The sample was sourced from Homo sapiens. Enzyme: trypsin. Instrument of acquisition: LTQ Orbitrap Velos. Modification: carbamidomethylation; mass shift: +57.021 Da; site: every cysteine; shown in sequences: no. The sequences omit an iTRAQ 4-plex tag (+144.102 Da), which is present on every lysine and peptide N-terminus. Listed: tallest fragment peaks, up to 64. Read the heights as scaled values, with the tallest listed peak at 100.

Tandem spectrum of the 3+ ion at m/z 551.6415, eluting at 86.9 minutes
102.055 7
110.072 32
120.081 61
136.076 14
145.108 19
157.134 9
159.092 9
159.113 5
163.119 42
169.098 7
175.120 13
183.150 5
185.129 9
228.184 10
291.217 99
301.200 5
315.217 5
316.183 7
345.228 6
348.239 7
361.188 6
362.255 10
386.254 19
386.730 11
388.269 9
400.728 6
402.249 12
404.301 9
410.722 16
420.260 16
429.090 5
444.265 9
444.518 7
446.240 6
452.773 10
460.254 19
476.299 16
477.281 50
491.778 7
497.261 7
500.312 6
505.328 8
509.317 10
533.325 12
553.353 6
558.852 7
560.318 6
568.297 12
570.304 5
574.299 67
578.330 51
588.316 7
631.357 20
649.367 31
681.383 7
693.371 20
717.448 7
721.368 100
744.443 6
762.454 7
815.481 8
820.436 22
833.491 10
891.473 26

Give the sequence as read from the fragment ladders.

A neutral mass of 1651.903 Da follows from the precursor at m/z 551.6415 with charge 3+.

y ladder (C-terminus first), start = water + proton (19.018):
y1 291.217: +272.199 = K(+144.10)
y2 420.260: +129.043 = E
y3 477.281: +57.021 = G
y4 578.330: +101.049 = T
y5 649.367: +71.037 = A
y6 762.454: +113.087 = L/I
y7 833.491: +71.037 = A
From the final y ion to the full peptide (MH+): 819.42 = residues left unassigned

We read the b series from the N-terminus, starting from a proton (1.007):
b2 345.228: +344.221 = a gap that fits L/I + S, or T + V, after taking off the terminal +144.10 (order open)
b3 460.254: +115.026 = D
b4 574.299: +114.045 = N
b5 721.368: +147.069 = F
b6 820.436: +99.068 = V
b7 891.473: +71.037 = A

Partial sequence: [344.221]DNFVALATGEK. Each L may be isoleucine.

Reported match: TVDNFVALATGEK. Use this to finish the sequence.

- [iTRAQ4plex]-TV: calculated 344.218, observed 344.221
Whole peptide: calculated 1651.902 Da, measured 1651.903.

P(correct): 0.99
Matched peaks: 102.055 -> immonium E; 120.081 -> immonium F; 145.108 -> intact tag; 157.134 -> int AL-CO; 185.129 -> int AL; 291.217 -> y1; 316.183 -> y5-H2O++; 345.228 -> b2; 361.188 -> int NFV; 402.249 -> y2-H2O; 420.260 -> y2; 460.254 -> b3; 477.281 -> y3; 560.318 -> y4-H2O; 574.299 -> b4; 578.330 -> y4; 631.357 -> y5-H2O; 649.367 -> y5; 693.371 -> a5; 721.368 -> b5; 744.443 -> y6-H2O; 762.454 -> y6; 815.481 -> y7-H2O; 820.436 -> b6; 833.491 -> y7; 891.473 -> b7